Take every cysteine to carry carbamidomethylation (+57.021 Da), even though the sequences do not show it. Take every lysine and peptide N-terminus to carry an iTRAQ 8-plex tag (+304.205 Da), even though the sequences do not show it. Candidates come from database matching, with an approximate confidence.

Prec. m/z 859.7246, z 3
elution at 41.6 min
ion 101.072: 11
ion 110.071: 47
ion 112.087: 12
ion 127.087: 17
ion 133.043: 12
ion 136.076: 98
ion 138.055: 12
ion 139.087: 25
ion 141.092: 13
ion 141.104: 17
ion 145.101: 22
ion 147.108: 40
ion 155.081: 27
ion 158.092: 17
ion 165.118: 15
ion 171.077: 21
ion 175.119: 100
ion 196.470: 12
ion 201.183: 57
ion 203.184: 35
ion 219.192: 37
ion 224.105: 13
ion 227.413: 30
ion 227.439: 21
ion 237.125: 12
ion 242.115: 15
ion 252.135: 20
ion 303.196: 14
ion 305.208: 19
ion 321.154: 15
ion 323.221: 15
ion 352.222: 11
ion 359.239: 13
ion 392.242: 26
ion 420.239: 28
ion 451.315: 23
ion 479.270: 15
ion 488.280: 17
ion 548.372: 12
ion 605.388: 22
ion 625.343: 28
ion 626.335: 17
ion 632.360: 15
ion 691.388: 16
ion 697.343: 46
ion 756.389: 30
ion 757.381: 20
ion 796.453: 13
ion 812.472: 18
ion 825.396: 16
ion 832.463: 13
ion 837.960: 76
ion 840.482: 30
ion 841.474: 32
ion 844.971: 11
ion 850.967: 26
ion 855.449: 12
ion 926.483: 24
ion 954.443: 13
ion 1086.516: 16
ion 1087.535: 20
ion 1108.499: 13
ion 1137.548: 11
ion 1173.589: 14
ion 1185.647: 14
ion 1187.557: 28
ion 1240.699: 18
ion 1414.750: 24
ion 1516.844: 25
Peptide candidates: {"SSW(diox)QEGDTYTCAVMHEALR": "good"}
Mods: dioxidation on W3; Formula: C101[13C]7H165N30[15N]O38S2; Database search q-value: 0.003; Measured neutral mass: 2576.152 Da; Order taken from the database: G6-Y9, A17-L18
What each peak is: immonium H 110.07, immonium R-NH3 112.09, immonium C(cam) 133.04, immonium Y 136.08, y1-NH3 158.09, y1 175.12, y3 359.24, b1 392.24, b2 479.27, y4 488.28, y5 625.34, b3 697.34, y6 756.39, b4 825.40, y7 855.45, y8 926.48, b5 954.44, y9 1086.52, b7-H2O 1108.50, y10 1187.56

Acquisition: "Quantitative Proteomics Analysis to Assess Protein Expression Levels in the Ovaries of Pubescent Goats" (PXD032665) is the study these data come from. Sample from Capra hircus. Proteins were cut into peptides with trypsin. The peptides were measured on Q Exactive HF.